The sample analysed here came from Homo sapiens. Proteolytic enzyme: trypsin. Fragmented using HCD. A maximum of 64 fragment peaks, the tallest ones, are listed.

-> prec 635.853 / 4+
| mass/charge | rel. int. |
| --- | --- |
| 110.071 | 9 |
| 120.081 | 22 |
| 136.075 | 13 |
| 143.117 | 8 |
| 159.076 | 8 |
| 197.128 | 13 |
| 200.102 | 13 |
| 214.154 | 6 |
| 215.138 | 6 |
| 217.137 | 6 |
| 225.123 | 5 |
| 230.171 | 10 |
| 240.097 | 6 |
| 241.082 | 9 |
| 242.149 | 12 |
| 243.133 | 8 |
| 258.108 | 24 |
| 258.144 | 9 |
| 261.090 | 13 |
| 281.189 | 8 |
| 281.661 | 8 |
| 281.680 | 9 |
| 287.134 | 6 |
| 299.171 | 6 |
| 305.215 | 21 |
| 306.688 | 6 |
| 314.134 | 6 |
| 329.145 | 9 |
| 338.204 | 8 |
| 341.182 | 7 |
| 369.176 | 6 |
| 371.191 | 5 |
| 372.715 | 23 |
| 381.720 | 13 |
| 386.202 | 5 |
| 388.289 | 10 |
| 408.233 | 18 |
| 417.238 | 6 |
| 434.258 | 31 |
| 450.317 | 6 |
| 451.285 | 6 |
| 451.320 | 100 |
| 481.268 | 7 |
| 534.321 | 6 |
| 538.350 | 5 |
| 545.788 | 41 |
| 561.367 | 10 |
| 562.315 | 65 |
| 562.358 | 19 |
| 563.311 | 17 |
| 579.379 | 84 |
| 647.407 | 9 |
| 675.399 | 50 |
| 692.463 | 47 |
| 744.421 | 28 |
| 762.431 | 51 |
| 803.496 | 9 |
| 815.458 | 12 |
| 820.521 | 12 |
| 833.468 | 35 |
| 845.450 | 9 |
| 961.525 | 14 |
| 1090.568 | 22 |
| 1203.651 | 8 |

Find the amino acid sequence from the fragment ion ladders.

The precursor appears at m/z 635.853 with charge 4+; its neutral mass is 2539.383 Da.

y series from the C-terminal end, starting value H2O + H+ (19.018):
y1 451.320: +432.302 = K(+304.21)
y2 579.379: +128.059 = Q
y3 692.463: +113.084 = L/I
y4 820.521: +128.058 = Q
Remaining mass between the last y ion and MH+: 1719.87 = an unresolved gap

b ladder from the N-terminus, baseline proton = 1.007:
b1 434.258: +433.251 = E with the terminal +304.21
b2 562.315: +128.057 = Q
b3 675.399: +113.084 = L/I
b4 762.431: +87.032 = S
b5 833.468: +71.037 = A
b6 961.525: +128.057 = Q
b7 1090.568: +129.043 = E
b8 1203.651: +113.083 = L/I

b 1203.651 plus y 820.521 differs from the neutral mass plus two protons by 517.23 = an unresolved gap

So far the sequence reads [TMTpro]-EQLSAQEL[517.23]QLQK[TMTpro], with masses in place of the unread parts. L stands for leucine or isoleucine, which have the same mass.

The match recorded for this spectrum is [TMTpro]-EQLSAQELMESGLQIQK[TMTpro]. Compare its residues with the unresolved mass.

MESGL weighs 517.221, for the gap of 517.23.
Peptide mass: 2539.381 Da (calculated).

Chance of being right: 99%
Assigned peaks: y1 at 451.320, y2 at 579.379, b2 at 562.315, b4 at 762.431, b3 at 675.399, y3 at 692.463, b5 at 833.468, b1 at 434.258, b4-H2O at 744.421, QE internal at 258.108, b7 at 1090.568, whole tag at 305.215, b6 at 961.525, ME internal at 261.090, AQ internal at 200.102, y4 at 820.521, QL internal at 242.149, b5-H2O at 815.458, y2-H2O at 561.367, y4-NH3 at 803.496, SGL internal at 258.144, y2-NH3++ at 281.680, AQE internal at 329.145, a3 at 647.407, b8 at 1203.651, SA internal at 159.076, EL internal at 243.133, GLQ internal at 299.171, a2 at 534.321, EL-CO internal at 215.138, QL-CO internal at 214.154, QE-H2O internal at 240.097, SAQ internal at 287.134, QEL internal at 371.191, SGLQ internal at 386.202, EL-H2O internal at 225.123